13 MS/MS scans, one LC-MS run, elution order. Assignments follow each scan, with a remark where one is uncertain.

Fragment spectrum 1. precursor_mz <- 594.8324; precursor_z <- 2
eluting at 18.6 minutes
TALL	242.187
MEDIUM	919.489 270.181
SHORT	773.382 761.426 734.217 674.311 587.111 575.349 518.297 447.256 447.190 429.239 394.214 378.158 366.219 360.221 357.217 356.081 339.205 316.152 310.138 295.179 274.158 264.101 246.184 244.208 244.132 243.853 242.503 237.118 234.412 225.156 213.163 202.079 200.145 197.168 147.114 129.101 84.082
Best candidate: [Carbamidomethyl]-VLSAADKSNVK
Certainty: 70%
Observed mass: 1187.650 Da
Peak annotations: imm. K-NH3 = 84.082 | a1 = 129.101 | y1 = 147.114 | a2 = 242.187 | internal DK = 244.132 | y2 = 246.184 | b2 = 270.181 | b3-H2O = 339.205 | b3 = 357.217 | y3 = 360.221 | y4-H2O = 429.239 | y4 = 447.256 | y5 = 575.349 | y7 = 761.426 | y9 = 919.489

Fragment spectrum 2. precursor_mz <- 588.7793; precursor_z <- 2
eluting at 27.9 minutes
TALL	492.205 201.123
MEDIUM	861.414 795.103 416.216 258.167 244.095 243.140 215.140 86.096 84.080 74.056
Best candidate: SLDGAAAVDSDR
Certainty: 65%
Observed mass: 1175.544 Da
Peak annotations: imm. L/I = 86.096 | b2 = 201.123 | internal DGA = 244.095 | y4 = 492.205 | y9 = 861.414

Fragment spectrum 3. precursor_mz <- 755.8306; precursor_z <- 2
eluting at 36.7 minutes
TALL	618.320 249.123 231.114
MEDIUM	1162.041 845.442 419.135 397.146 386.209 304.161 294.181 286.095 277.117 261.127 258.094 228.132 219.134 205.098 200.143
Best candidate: EFC[Carbamidomethyl]NDQVNSLER
Certainty: 75%
Observed mass: 1509.647 Da
Peak annotations: internal QV = 228.132 | a2 = 249.123 | b2 = 277.117 | y2 = 304.161 | b3-H2O = 419.135 | y5 = 618.320 | y7 = 845.442

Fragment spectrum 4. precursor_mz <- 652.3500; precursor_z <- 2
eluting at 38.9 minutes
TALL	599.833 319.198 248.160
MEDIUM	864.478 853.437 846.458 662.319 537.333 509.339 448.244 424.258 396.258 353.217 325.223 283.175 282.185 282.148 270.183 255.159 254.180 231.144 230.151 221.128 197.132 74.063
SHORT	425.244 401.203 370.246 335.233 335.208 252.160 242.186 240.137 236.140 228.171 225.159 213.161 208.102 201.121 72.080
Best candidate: VGLM[Carbamidomethyl]AIVDEATK
Certainty: 40%
Observed mass: 1302.685 Da
Peak annotations: imm. V = 72.080 | y2-H2O = 230.151 | a3 = 242.186 | y2 = 248.160 | b3 = 270.183 | y3 = 319.198 | y4 = 448.244 | y8 = 846.458

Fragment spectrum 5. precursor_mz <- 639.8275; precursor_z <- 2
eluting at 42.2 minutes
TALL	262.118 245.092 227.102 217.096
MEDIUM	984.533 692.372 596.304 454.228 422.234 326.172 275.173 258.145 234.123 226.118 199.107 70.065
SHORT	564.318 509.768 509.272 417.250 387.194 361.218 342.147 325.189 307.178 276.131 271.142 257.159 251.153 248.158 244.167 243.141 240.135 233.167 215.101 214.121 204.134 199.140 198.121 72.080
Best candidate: FNPDLQAAFQK
Certainty: 99%
Mods: none
Monoisotopic mass: 1277.6404 Da
Cleavages seen: 5 of 10
Observed mass: 1277.640 Da
Peak annotations: imm. P = 70.065 | a2 = 234.123 | b2-NH3 = 245.092 | y2-H2O = 257.159 | y2-NH3 = 258.145 | b2 = 262.118 | internal QAA = 271.142 | y2 = 275.173 | internal PDL = 326.172 | b3-NH3 = 342.147 | y3 = 422.234 | internal PDLQ = 454.228 | y9²⁺ = 509.272 | y5 = 564.318 | internal PDLQAA = 596.304 | y6 = 692.372

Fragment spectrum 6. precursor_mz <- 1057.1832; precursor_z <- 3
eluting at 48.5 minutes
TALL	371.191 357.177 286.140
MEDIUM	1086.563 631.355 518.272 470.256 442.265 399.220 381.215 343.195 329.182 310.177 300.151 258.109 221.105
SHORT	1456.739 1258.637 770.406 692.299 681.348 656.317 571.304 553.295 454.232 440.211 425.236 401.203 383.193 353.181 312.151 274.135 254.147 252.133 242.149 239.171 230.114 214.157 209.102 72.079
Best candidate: unknown
Observed mass: 3168.528 Da

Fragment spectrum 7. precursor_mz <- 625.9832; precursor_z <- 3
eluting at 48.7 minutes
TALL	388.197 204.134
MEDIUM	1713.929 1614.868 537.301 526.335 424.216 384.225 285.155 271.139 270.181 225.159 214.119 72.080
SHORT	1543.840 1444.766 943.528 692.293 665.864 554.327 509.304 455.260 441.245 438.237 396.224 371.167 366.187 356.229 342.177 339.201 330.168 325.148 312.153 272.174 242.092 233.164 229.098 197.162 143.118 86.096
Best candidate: FLSHC[Carbamidomethyl]LLVTLAC[Carbamidomethyl]HHPA
Certainty: 60%
Observed mass: 1874.928 Da
Peak annotations: imm. V = 72.080 | imm. L/I = 86.096 | a2 = 233.164 | y6 = 692.293

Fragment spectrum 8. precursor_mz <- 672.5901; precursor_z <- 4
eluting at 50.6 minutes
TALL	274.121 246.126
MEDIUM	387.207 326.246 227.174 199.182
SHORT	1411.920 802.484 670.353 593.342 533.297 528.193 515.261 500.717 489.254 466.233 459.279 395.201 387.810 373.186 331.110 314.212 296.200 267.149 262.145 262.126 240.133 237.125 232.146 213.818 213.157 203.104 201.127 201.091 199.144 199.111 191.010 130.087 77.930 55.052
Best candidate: C[Carbamidomethyl]LLVTLAC[Carbamidomethyl]HHPAEFTPAVHASLDK
Certainty: 60%
Observed mass: 2686.331 Da
Peak annotations: y1-NH3 = 130.087 | a2 = 246.126 | y2 = 262.145 | y5²⁺ = 267.149 | b2 = 274.121 | internal LLV = 326.246 | b3 = 387.207 | y5 = 533.297 | y6 = 670.353

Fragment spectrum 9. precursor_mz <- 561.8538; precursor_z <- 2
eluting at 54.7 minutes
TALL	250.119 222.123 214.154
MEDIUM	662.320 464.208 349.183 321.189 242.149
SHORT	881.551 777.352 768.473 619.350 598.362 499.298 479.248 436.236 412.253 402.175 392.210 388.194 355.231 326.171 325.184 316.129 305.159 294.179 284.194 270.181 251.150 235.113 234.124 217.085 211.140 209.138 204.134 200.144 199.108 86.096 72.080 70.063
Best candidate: [Carbamidomethyl]-ALLGLVPVQR
Certainty: 65%
Observed mass: 1121.693 Da
Peak annotations: imm. P = 70.063 | imm. V = 72.080 | imm. L/I = 86.096 | a2 = 214.154 | b2 = 242.149 | internal GLV = 270.181 | internal LLG = 284.194 | internal PVQ = 325.184 | b3 = 355.231 | b4 = 412.253 | y4 = 499.298 | y5 = 598.362 | y7 = 768.473 | y8 = 881.551

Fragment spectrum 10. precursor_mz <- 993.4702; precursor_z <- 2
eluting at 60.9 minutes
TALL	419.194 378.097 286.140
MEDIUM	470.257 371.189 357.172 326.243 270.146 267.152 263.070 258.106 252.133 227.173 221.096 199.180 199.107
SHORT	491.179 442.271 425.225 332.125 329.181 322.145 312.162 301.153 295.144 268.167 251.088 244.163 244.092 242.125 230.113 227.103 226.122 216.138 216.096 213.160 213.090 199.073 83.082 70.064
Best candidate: VADALTQAVAHM[Oxidation]DDLPTAM
Certainty: 35%
Observed mass: 1984.926 Da
Peak annotations: imm. P = 70.064 | y2 = 221.096 | internal PTA-H2O = 252.133 | internal ADA = 258.106 | internal PTA = 270.146 | b3 = 286.140 | internal TQA = 301.153 | y3 = 322.145 | a4 = 329.181 | b4 = 357.172 | internal ADAL = 371.189 | internal M[Oxidation]DD = 378.097 | y4 = 419.194 | b5 = 470.257 | internal M[Oxidation]DDL = 491.179

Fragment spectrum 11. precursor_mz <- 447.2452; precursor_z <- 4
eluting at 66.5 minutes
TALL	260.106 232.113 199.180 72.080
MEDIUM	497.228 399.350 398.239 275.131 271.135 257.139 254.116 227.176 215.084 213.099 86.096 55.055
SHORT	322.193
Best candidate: LLGNVLVC[Carbamidomethyl]VLAHHFGH
Certainty: 75%
Observed mass: 1784.952 Da
Peak annotations: imm. V = 72.080 | imm. L/I = 86.096 | a2 = 199.180 | y2 = 213.099 | b2 = 227.176 | internal VC[Carbamidomethyl]-CO = 232.113 | internal VC[Carbamidomethyl] = 260.106 | b4 = 398.239 | y4 = 497.228

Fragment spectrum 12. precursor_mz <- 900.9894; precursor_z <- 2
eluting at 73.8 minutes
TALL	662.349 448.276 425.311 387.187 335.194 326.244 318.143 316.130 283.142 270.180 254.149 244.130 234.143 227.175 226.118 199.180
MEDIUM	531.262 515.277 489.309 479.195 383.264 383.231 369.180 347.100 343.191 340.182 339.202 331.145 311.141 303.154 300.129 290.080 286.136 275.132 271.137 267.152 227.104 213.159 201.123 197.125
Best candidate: ASLDKFFSAVSTVLTSK
Certainty: 75%
Observed mass: 1799.964 Da
Peak annotations: y2 = 234.143 | b3-H2O = 254.149 | y3 = 335.194 | b4-H2O = 369.180 | b4 = 387.187 | y4 = 448.276 | b5 = 515.277 | b6 = 662.349

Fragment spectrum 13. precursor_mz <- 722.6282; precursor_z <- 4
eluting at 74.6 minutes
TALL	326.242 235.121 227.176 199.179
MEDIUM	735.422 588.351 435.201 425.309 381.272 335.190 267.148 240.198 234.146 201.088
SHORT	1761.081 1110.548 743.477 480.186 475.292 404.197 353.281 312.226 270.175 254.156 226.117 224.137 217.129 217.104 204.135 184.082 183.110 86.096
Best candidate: HPAEFTPAVHASLDKFFSAVSTVLTSK
Certainty: 60%
Observed mass: 2886.484 Da
Peak annotations: imm. L/I = 86.096 | y2 = 234.146 | b2 = 235.121 | y3 = 335.190 | b4 = 435.201 | y7 = 735.422

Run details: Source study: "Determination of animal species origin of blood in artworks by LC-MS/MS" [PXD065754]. The study identifies species-specific tryptic peptides of blood proteins from seven animal species (cat, cow, dog, goose, hen, human, pig) to determine the animal origin of blood used in artworks. Reference blood samples, model blood coatings and samples from lacquer artworks were digested and analysed by LC-MS/MS. Reference samples were each measured three times. Cleaved with trypsin. For these measurements the instrument was timsTOF HT.